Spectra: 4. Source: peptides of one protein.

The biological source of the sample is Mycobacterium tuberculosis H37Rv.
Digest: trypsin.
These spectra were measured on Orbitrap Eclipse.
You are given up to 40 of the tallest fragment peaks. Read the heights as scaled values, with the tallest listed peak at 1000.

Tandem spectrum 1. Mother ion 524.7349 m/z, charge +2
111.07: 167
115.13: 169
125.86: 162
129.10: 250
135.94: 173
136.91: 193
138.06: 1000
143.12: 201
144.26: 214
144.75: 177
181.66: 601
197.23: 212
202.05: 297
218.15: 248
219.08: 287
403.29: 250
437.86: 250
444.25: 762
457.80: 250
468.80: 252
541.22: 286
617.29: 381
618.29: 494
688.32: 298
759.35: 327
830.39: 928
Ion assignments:
- 218.15: y2
- 444.25: y4
- 688.32: y6
- 759.35: y7
- 830.39: y8
- 219.08: b2
- 129.10: y1-18
- 541.22: b6-64
First choice: AM[+15.9949]AAEDPEAK, 0.99

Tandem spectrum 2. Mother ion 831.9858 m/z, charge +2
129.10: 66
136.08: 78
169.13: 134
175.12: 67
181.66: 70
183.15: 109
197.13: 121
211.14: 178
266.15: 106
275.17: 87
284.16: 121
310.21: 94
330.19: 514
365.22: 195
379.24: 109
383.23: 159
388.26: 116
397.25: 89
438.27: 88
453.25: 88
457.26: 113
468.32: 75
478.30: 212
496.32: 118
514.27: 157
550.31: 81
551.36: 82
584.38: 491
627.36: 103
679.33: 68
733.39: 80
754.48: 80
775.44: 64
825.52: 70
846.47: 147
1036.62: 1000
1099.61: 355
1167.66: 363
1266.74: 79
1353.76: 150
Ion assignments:
- 275.17: y3
- 388.26: y4
- 584.38: y6
- 754.48: y8
- 825.52: y9
- 1036.62: y11
- 1167.66: y12
- 1266.74: y13
- 1353.76: y14
- 775.44: y16^2+
- 211.14: b2
- 310.21: b3
- 397.25: b4
- 496.32: b5
- 627.36: b6
- 129.10: y1-18
- 379.24: b4-18
- 478.30: b5-18
- 183.15: a2
- 468.32: a5
- 169.13: internal PV-28
- 197.13: internal PV
- 266.15: internal PVS-18
- 284.16: internal PVS
- 383.23: internal PVSV
- 438.27: internal PVLGA
- 453.25: internal PNAGL
- 514.27: internal PVSVM
First choice: IPVSVMPNAGLPVLGAK, 0.99

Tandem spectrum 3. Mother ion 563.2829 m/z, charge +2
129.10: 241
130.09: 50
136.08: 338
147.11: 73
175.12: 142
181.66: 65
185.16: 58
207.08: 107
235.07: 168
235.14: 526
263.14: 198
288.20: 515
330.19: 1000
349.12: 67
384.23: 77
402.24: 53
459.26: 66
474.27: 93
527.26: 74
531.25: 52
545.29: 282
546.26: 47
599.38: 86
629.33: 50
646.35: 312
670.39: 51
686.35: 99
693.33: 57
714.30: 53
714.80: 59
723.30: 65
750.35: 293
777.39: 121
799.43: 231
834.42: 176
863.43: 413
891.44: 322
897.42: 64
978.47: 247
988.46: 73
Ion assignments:
- 147.11: y1
- 402.24: y4
- 459.26: y5
- 693.33: y7
- 750.35: y8
- 863.43: y9
- 263.14: b2
- 129.10: y1-18
- 130.09: y1-17
- 629.33: y7-64
- 686.35: y8-64
- 799.43: y9-64
- 235.14: a2
- 136.08: Y immonium
First choice: YVLGSM[+15.9949]GPGTK, 0.99
Apparently also in the isolation window: M[+15.9949]SGGMTAADLR [z=2] - y1 175.12, b2 235.07, y2 288.20, b4 349.12, y4 474.27, y6 646.35, y7 777.39, y8 834.42, y9 891.44, y10 978.47

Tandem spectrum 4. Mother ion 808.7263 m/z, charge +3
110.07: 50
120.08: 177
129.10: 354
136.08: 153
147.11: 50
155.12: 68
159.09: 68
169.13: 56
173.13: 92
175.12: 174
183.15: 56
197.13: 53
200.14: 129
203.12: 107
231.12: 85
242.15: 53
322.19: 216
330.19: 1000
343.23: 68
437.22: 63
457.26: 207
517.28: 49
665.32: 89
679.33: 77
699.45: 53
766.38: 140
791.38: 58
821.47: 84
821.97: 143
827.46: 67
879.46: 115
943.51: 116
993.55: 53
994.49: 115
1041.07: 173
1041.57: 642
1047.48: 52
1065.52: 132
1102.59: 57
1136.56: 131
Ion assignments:
- 175.12: y1
- 322.19: y2
- 437.22: y3
- 665.32: y5
- 766.38: y6
- 879.46: y7
- 994.49: y8
- 1065.52: y9
- 1136.56: y10
- 231.12: b2
- 203.12: a2
- 120.08: F immonium
First choice: VMVGDGAMGTQLQAADLTLDDFR, 0.99

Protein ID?
Methionine synthase (metH, O33259).

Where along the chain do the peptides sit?
VMVGDGAMGTQLQAADLTLDDFR (21-43), YVLGSMGPGTK (122-132), IPVSVMPNAGLPVLGAK (251-267), AMAAEDPEAK (1114-1123).

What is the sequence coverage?
Sequence coverage is 5% (61 of 1192 residues).